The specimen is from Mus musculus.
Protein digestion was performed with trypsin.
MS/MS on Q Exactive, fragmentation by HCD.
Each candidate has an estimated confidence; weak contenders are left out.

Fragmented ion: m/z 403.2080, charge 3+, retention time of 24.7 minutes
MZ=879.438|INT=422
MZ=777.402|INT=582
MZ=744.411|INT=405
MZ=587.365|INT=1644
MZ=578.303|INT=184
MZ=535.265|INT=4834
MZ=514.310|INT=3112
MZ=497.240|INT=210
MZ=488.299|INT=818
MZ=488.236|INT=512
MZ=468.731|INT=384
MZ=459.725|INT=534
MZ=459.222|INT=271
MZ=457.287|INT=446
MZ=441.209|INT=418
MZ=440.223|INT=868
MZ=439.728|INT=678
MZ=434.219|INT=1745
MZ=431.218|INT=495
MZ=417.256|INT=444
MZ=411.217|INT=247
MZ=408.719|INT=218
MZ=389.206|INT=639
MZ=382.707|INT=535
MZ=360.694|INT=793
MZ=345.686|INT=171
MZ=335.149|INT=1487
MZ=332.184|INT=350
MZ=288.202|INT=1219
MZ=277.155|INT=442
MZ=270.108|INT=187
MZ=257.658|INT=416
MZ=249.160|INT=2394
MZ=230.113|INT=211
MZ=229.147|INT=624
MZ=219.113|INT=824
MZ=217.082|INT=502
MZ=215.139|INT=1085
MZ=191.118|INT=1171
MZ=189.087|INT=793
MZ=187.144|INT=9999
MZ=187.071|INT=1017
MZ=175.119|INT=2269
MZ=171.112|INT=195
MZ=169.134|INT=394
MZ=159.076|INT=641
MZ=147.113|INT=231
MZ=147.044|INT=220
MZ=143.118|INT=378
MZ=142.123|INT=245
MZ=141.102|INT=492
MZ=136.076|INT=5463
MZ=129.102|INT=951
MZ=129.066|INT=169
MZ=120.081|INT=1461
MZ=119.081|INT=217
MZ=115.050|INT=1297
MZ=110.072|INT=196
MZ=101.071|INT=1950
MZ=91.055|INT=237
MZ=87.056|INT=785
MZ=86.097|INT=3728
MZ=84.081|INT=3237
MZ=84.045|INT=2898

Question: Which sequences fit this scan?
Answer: TIDTK(gg)TVC(cam)R
Assignment confidence: almost certain, 99%

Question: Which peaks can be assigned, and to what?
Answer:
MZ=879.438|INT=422 [?]
MZ=777.402|INT=582 [y_5]
MZ=744.411|INT=405 [?]
MZ=587.365|INT=1644 [?]
MZ=578.303|INT=184 [?]
MZ=535.265|INT=4834 [y_4]
MZ=514.310|INT=3112 [?]
MZ=497.240|INT=210 [y_7++]
MZ=488.299|INT=818 [?]
MZ=488.236|INT=512 [y_7-H2O++]
MZ=468.731|INT=384 [?]
MZ=459.725|INT=534 [?]
MZ=459.222|INT=271 [DTK(gg) internal]
MZ=457.287|INT=446 [?]
MZ=441.209|INT=418 [DTK(gg)-H2O internal]
MZ=440.223|INT=868 [?]
MZ=439.728|INT=678 [y_6++]
MZ=434.219|INT=1745 [y_3]
MZ=431.218|INT=495 [b_4]
MZ=417.256|INT=444 [?]
MZ=411.217|INT=247 [?]
MZ=408.719|INT=218 [?]
MZ=389.206|INT=639 [y_5++]
MZ=382.707|INT=535 [?]
MZ=360.694|INT=793 [?]
MZ=345.686|INT=171 [?]
MZ=335.149|INT=1487 [y_2]
MZ=332.184|INT=350 [?]
MZ=288.202|INT=1219 [?]
MZ=277.155|INT=442 [?]
MZ=270.108|INT=187 [?]
MZ=257.658|INT=416 [?]
MZ=249.160|INT=2394 [?]
MZ=230.113|INT=211 [?]
MZ=229.147|INT=624 [?]
MZ=219.113|INT=824 [?]
MZ=217.082|INT=502 [?]
MZ=215.139|INT=1085 [b_2]
MZ=191.118|INT=1171 [?]
MZ=189.087|INT=793 [?]
MZ=187.144|INT=9999 [a_2]
MZ=187.071|INT=1017 [?]
MZ=175.119|INT=2269 [y_1]
MZ=171.112|INT=195 [?]
MZ=169.134|INT=394 [?]
MZ=159.076|INT=641 [?]
MZ=147.113|INT=231 [?]
MZ=147.044|INT=220 [?]
MZ=143.118|INT=378 [?]
MZ=142.123|INT=245 [?]
MZ=141.102|INT=492 [?]
MZ=136.076|INT=5463 [?]
MZ=129.102|INT=951 [?]
MZ=129.066|INT=169 [?]
MZ=120.081|INT=1461 [?]
MZ=119.081|INT=217 [?]
MZ=115.050|INT=1297 [?]
MZ=110.072|INT=196 [?]
MZ=101.071|INT=1950 [?]
MZ=91.055|INT=237 [?]
MZ=87.056|INT=785 [?]
MZ=86.097|INT=3728 [imm L/I]
MZ=84.081|INT=3237 [?]
MZ=84.045|INT=2898 [?]

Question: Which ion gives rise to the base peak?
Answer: m/z 187.144 is identified as a_2, representing the first 2 residues (TI), charge 1+, minus CO.

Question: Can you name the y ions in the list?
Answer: y1, y2, y3, y4, y5, y6 and y7.

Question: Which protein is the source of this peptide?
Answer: Cell division cycle-associated 7-like protein (Cdca7l, Q922M5), residues 348 to 356.